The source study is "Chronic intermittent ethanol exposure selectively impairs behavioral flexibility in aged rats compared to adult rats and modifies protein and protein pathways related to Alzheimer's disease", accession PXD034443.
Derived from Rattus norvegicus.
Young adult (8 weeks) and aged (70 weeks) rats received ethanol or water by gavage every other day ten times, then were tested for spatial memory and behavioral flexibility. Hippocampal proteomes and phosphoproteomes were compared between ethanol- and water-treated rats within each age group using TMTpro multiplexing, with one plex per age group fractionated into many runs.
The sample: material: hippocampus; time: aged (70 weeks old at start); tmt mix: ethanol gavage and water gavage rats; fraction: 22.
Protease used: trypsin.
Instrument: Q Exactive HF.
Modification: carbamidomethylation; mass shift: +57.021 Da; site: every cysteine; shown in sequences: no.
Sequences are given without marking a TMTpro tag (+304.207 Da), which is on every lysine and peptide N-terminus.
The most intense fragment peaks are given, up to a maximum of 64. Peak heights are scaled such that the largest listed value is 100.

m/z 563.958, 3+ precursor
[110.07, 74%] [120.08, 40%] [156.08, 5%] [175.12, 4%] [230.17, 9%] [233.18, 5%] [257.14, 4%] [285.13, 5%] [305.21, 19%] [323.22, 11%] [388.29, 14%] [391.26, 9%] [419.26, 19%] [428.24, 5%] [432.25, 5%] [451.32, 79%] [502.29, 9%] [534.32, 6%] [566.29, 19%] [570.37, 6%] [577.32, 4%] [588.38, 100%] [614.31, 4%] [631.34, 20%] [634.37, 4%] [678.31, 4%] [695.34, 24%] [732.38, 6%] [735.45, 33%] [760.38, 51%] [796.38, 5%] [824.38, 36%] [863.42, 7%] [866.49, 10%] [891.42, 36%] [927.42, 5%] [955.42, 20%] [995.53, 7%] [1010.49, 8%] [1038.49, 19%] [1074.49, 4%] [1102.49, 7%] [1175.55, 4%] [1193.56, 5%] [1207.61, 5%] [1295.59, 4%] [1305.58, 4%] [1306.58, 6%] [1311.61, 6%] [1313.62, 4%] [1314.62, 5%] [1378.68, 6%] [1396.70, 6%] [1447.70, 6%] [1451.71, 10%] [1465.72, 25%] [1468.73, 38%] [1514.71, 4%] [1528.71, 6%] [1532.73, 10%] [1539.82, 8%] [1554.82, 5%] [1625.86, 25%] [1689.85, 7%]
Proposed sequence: NM[Oxidation]EEMFHK
Match probability: 99%
Modifications: oxidation on M2
Matched intensity: 71%
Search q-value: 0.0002
From protein: Voltage-dependent calcium channel subunit alpha-2/delta-3 (Cacna2d3, Q8CFG5)
Peak identities: immonium H = 110.07, immonium F = 120.08, internal-FH-CO = 257.14, internal-FH = 285.13, intact tag = 305.21, a1 = 391.26, b1 = 419.26, y1 = 451.32, b2-CH4SO = 502.29, b2 = 566.29, y2-H2O = 570.37, y2 = 588.38, b3-CH4SO = 631.34, b3-NH3 = 678.31, b3 = 695.34, y3 = 735.45, b4-CH4SO = 760.38, a4 = 796.38, b4 = 824.38, y4 = 866.49, b5-CH4SO = 891.42, a5 = 927.42, b5 = 955.42, y5 = 995.53, b6-CH4SO = 1038.49, a6 = 1074.49, b6 = 1102.49, b7-CH4SO = 1175.55, y7-CH4SO = 1207.61, p = 1689.85